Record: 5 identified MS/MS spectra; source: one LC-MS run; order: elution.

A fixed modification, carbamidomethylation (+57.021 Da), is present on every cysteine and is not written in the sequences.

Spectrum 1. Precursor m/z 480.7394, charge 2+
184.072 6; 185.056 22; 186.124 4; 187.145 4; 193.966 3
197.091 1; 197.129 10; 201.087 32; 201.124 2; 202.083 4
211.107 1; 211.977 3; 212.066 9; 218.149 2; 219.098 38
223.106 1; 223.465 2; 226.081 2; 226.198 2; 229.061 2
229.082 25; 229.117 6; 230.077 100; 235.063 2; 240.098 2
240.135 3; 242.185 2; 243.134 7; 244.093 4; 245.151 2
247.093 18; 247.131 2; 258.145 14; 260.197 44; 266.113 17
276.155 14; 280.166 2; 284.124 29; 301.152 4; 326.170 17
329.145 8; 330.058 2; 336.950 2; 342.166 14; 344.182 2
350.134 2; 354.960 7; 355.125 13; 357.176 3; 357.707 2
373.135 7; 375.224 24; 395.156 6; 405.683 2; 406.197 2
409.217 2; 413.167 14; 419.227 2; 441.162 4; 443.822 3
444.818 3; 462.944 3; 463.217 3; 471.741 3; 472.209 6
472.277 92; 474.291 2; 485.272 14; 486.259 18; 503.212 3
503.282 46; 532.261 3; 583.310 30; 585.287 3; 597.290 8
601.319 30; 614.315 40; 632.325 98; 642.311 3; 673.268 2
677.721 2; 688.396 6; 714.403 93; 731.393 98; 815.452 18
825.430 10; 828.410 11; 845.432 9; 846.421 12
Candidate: NN[+0.9840]VEQDLK
Reliability: 85%
Lower-ranked matches: N[+0.9840]NVEQDLK (15%)
The peaks do not settle the modification site.
Matched intensity: 46%
Assigned peaks (top candidate): 260.197 is y2; 375.224 is y3; 503.282 is y4; 632.325 is y5; 731.393 is y6; 846.421 is y7; 230.077 is b2; 329.145 is b3; 242.185 is y2-H2O; 485.272 is y4-H2O; 486.259 is y4-NH3; 614.315 is y5-H2O; 828.410 is y7-H2O; 212.066 is b2-H2O; 441.162 is b4-NH3; 202.083 is a2; 301.152 is a3; 201.124 is int. VE-CO; 211.107 is int. VE-H2O; 229.117 is int. VE; 244.093 is int. QD; 355.125 is int. EQD-H2O; 357.176 is int. VEQ; 373.135 is int. EQD

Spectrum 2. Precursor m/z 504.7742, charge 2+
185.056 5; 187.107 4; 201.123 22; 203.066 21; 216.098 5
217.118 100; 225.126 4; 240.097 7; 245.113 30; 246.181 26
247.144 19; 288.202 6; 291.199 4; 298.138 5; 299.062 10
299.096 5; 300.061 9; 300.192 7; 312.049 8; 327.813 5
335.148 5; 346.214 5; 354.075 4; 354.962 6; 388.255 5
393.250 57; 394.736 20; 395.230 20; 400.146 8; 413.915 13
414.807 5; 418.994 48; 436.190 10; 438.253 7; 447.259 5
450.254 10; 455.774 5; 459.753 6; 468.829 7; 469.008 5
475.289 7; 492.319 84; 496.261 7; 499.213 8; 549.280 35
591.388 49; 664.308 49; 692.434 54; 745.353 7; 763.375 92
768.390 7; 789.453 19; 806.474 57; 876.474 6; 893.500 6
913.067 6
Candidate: N[+0.9840]SNTVVFVK
Reliability: 99%
Matched intensity: 51%
Assigned peaks: 246.181 is y2; 393.250 is y3; 492.319 is y4; 591.388 is y5; 692.434 is y6; 806.474 is y7; 893.500 is y8; 447.259 is y8^2; 203.066 is b2; 475.289 is y4-NH3; 789.453 is y7-NH3; 394.736 is y7-H2O^2; 395.230 is y7-NH3^2; 876.474 is y8-NH3; 438.253 is y8-H2O^2; 185.056 is b2-H2O; 299.096 is b3-H2O; 400.146 is b4-H2O; 499.213 is b5-H2O; 745.353 is b7-H2O; 496.261 is parent-NH3^2; 201.123 is int. TV; 216.098 is int. NT; 247.144 is int. VF; 300.192 is int. TVV; 346.214 is int. VVF

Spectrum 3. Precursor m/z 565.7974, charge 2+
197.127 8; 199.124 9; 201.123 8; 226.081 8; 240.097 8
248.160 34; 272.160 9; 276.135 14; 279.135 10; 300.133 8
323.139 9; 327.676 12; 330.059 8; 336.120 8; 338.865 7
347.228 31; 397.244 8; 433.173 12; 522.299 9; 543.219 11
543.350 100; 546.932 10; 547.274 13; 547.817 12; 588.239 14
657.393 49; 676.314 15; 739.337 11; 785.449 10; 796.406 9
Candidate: [-17.0265]-QSFQNPVVTK
Reliability: 99%
Matched intensity: 58%
Assigned peaks: 248.160 is y2; 347.228 is y3; 543.350 is y5; 657.393 is y6; 785.449 is y7; 588.239 is b5; 197.127 is int. PV; 201.123 is int. VT; 276.135 is int. FQ; 397.244 is int. PVVT

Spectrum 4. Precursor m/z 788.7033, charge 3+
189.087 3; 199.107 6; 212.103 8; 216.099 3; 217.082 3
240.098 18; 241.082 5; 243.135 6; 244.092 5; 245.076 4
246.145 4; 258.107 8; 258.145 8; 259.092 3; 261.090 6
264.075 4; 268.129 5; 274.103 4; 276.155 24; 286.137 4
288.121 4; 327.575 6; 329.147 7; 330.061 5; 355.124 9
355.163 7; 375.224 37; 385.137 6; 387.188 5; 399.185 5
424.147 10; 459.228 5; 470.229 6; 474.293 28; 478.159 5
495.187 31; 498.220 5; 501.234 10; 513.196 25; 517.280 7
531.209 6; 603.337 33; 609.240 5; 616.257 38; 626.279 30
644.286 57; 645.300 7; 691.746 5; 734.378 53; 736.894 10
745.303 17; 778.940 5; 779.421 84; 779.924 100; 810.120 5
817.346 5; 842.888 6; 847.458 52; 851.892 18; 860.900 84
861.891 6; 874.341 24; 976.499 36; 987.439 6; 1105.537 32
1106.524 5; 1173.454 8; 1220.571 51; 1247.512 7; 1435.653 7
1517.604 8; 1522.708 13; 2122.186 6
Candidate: EQN[+0.9840]SALPTSSQDEELMEVVEK
Reliability: 95%
Lower-ranked matches: EQ[+0.9840]NSALPTSSQDEELMEVVEK (5%)
The peaks do not settle the modification site.
Matched intensity: 62%
Assigned peaks (top candidate): 276.155 is y2; 375.224 is y3; 474.293 is y4; 603.337 is y5; 734.378 is y6; 847.458 is y7; 976.499 is y8; 1105.537 is y9; 1220.571 is y10; 1435.653 is y12; 1522.708 is y13; 860.900 is y15^2; 258.107 is b2; 531.209 is b5; 644.286 is b6; 1517.604 is b14; 258.145 is y2-H2O; 851.892 is y15-H2O^2; 240.098 is b2-H2O; 241.082 is b2-NH3; 355.124 is b3-H2O; 513.196 is b5-H2O; 626.279 is b6-H2O; 189.087 is int. TS; 199.107 is int. PT; 216.099 is int. SQ; 217.082 is int. DE-CO; 243.135 is int. EL; 244.092 is int. QN[+0.9840]; 245.076 is int. DE; 259.092 is int. EE; 261.090 is int. ME; 274.103 is int. N[+0.9840]SA; 387.188 is int. N[+0.9840]SAL; 459.228 is int. MEVV; 616.257 is int. PTSSQD

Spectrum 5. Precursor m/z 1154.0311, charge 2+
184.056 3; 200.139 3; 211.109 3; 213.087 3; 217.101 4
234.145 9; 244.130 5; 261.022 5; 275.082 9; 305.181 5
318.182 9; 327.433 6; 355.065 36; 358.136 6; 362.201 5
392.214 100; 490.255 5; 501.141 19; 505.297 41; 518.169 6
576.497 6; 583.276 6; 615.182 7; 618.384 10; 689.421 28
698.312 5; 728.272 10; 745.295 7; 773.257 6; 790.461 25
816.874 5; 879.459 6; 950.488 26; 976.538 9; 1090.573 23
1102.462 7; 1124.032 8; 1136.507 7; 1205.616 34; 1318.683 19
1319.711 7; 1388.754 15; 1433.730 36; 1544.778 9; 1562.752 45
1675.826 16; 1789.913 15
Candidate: N[+0.9840]GANCNLEDLDNWTALISASK
Reliability: 90%
Lower-ranked matches: NGAN[+0.9840]CNLEDLDNWTALISASK (5%)
The peaks do not settle the modification site.
Matched intensity: 73%
Assigned peaks (top candidate): 234.145 is y2; 305.181 is y3; 392.214 is y4; 505.297 is y5; 618.384 is y6; 689.421 is y7; 790.461 is y8; 976.538 is y9; 1090.573 is y10; 1205.616 is y11; 1318.683 is y12; 1433.730 is y13; 1562.752 is y14; 1675.826 is y15; 1789.913 is y16; 358.136 is b4; 518.169 is b5; 745.295 is b7; 1102.462 is b10; 1544.778 is y14-H2O; 501.141 is b5-NH3; 615.182 is b6-NH3; 728.272 is b7-NH3; 275.082 is int. NC

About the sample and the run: The origin of the sample is Homo sapiens. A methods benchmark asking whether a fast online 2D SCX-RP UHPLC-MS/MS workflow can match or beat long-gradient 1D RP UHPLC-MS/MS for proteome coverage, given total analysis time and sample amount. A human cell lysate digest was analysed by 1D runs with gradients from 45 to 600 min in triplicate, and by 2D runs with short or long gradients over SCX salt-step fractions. Sample details: run type: fraction series; material: cell lysate tryptic digest; method: 2D SCX-RP UHPLC-MS/MS, long gradients; fraction: SCX 5 mM salt step. Digestion was done with trypsin. Precursor fragmentation: HCD.